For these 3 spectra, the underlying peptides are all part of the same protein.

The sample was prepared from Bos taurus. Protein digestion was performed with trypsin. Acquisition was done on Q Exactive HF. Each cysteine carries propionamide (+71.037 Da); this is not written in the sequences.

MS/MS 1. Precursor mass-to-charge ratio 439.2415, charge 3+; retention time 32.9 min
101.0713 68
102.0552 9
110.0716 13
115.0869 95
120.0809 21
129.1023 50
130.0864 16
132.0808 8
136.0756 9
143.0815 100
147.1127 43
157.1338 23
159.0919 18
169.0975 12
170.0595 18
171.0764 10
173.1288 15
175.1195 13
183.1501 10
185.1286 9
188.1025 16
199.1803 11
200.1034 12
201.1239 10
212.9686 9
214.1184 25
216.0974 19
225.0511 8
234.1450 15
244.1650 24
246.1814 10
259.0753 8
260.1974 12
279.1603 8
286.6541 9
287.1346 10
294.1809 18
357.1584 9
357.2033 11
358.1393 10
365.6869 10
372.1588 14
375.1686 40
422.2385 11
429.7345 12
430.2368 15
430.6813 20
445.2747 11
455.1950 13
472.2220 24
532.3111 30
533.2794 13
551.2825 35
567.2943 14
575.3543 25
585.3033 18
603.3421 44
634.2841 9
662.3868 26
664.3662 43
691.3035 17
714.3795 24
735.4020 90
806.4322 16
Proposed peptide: QM[+15.9949]VPLQASAQVK
Match confidence: very strong, 99%
Fragment assignments: 147.1127 [y(1) +K]; 246.1814 [y(2) +V]; 445.2747 [y(4) +AQ]; 532.3111 [y(5) +S]; 603.3421 [y(6) +A]; 375.1686 [b(3) +QM[+15.9949]V]; 472.2220 [b(4) +P]; 585.3033 [b(5) +L]; 129.1023 [y(1)-H2O]; 130.0864 [y(1)-NH3]; 714.3795 [y(7)-NH3]; 357.2033 [y(7)-H2O 2+]; 259.0753 [b(2)-NH3]; 357.1584 [b(3)-H2O]; 358.1393 [b(3)-NH3]; 455.1950 [b(4)-NH3]; 567.2943 [b(5)-H2O]; 101.0713 [a(1)]; 287.1346 [internal QAS]
Apparently also in the isolation window: AAALEQFK/2 at m/z 439.24, with 143.0815 [b(2)]; 214.1184 [b(3)]; 294.1809 [y(2)]; 422.2385 [y(3)]; 551.2825 [y(4)]; 664.3662 [y(5)]; 735.4020 [y(6)]

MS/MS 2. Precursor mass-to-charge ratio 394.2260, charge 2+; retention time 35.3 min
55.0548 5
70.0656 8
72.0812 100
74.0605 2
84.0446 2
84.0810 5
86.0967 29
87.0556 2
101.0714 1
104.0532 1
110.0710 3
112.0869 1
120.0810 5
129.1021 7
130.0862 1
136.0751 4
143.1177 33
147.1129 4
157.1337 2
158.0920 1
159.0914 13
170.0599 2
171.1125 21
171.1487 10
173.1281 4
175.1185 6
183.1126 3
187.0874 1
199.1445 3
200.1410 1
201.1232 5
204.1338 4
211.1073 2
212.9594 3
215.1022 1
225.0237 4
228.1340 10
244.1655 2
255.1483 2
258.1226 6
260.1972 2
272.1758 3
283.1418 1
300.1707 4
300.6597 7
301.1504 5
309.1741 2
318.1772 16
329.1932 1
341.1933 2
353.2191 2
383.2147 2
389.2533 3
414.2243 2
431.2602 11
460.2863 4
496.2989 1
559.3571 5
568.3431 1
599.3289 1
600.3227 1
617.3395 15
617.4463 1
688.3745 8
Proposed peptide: VAWINGK
Match confidence: very strong, 99%
Fragment assignments: 147.1129 [y(1) +K]; 204.1338 [y(2) +G]; 318.1772 [y(3) +N]; 431.2602 [y(4) +I]; 617.3395 [y(5) +W]; 309.1741 [y(5) 2+]; 688.3745 [y(6) +A]; 171.1125 [b(2) +VA]; 129.1021 [y(1)-H2O]; 130.0862 [y(1)-NH3]; 301.1504 [y(3)-NH3]; 300.6597 [y(5)-NH3 2+]; 143.1177 [a(2)]; 329.1932 [a(3)]; 200.1410 [internal IN-CO]; 228.1340 [internal IN]; 258.1226 [internal AW]; 272.1758 [internal WI-CO]; 300.1707 [internal WI]; 72.0812 [V immonium]; 84.0810 [K-NH3 immonium]; 86.0967 [L/I immonium]; 87.0556 [N immonium]; 159.0914 [W immonium]

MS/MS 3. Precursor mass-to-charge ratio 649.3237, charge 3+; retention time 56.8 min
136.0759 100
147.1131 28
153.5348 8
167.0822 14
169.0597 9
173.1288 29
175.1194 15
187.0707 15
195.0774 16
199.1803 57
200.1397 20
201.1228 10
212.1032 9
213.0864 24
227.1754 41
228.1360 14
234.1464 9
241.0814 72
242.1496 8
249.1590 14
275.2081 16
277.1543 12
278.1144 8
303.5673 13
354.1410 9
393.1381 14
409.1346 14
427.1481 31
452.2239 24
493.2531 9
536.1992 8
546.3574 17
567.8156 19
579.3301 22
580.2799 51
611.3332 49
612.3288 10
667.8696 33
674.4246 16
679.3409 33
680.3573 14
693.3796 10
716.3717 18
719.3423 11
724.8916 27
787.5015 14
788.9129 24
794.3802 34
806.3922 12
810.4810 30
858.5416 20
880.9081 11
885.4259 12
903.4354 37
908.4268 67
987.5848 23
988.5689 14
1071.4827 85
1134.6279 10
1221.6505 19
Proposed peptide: [-17.0265]-QEEGANLSM[+15.9949]EALQASLKK
Match confidence: very strong, 99%
Fragment assignments: 147.1131 [y(1) +K]; 275.2081 [y(2) +K]; 546.3574 [y(5) +ASL]; 674.4246 [y(6) +Q]; 787.5015 [y(7) +L]; 858.5416 [y(8) +A]; 987.5848 [y(9) +E]; 1134.6279 [y(10) +M[+15.9949]]; 567.8156 [y(10) 2+]; 1221.6505 [y(11) +S]; 611.3332 [y(11) 2+]; 667.8696 [y(12) 2+ +L]; 724.8916 [y(13) 2+ +N]; 788.9129 [y(15) 2+ +GA]; 241.0814 [b(2) +[-17.0265]-QE]; 427.1481 [b(4) +EG]; 579.3301 [y(11)-CH4SO 2+]; 716.3717 [y(13)-NH3 2+]; 409.1346 [b(4)-H2O]; 213.0864 [a(2)]

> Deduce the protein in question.
Solute carrier family 22 member 6 (SLC22A6, Q864Z3).

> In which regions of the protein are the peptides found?
VAWINGK (291-297), QEEGANLSMEALQASLKK (298-315), QMVPLQASAQVK (537-548).

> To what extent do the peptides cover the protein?
The coverage comes to 37 of 549 residues, or 7%.